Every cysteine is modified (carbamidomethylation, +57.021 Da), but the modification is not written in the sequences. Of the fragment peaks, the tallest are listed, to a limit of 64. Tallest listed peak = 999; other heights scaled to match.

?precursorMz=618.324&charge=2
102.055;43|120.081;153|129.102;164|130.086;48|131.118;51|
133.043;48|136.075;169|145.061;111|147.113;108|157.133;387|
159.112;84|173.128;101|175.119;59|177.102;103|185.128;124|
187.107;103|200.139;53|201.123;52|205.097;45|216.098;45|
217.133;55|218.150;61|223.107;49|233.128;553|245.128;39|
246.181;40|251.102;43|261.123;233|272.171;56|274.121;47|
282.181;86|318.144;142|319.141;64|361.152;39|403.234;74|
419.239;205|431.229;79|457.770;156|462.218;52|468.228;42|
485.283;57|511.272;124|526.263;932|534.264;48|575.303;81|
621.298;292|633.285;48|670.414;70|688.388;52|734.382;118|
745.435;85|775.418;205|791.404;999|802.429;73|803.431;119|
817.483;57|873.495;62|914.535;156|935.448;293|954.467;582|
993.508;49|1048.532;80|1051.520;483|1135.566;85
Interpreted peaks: y1 +R (175.119); y2 +P (272.171); y3 +F (419.239); y4 +D (534.264); y5 +S (621.298); y6 +I (734.382); y7 +G (791.404); y8 +Y (954.467); y9 +P (1051.520); y9^2 (526.263); b2 +AL (185.128); b3 +P (282.181); a2 (157.133); internal-IS-CO (173.128); internal-IS (201.123); internal-FP-CO (217.133); internal-PY-CO (233.128); internal-FP (245.128); internal-PY (261.123); internal-PYG (318.144); internal-LPYG (431.229); internal-PYGISD (633.285); imm F (120.081); imm Y (136.075)
Shortlist: {"ALPYGISDFPR": "50%", "ALPYGLSDFPR": "50%"}
Measured neutral mass: 1234.633 Da
Further peaks fit a co-eluting peptide: VSICSIIEDAK/2 at m/z 617.82, with y1 (147.113); b2 (187.107); y2 (218.150); y4 (462.218); y5 (575.303); y6 (688.388); y7 (775.418); y8 (935.448); y9 (1048.532); y10 (1135.566)

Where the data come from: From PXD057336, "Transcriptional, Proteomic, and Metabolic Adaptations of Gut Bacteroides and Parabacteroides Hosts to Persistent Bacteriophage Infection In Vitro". The digest was prepared with trypsin. Precursors were fragmented using HCD; instrument: Orbitrap Exploris 480.